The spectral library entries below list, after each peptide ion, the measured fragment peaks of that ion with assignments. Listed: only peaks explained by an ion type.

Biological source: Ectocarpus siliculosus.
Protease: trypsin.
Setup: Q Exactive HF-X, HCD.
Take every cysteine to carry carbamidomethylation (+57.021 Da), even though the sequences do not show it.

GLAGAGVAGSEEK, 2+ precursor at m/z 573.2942
84.08 25 immonium K-NH3
86.10 42 immonium L/I
102.06 10 immonium E
129.07 15 AG internal
129.10 42 y_1-H2O+
130.09 14 y_1-NH3+
143.12 100 a_2+
147.11 30 y_1+
171.11 91 b_2+
242.15 18 b_3+
257.13 20 AGAG internal
276.16 13 y_2+
299.17 13 b_4+
549.25 30 y_5+
564.29 12 p-H2O++
620.29 63 y_6+
719.36 14 y_7+
776.38 58 y_8+
847.42 18 y_9+
904.44 47 y_10+
975.48 33 y_11+
Confidence in the match: 0.99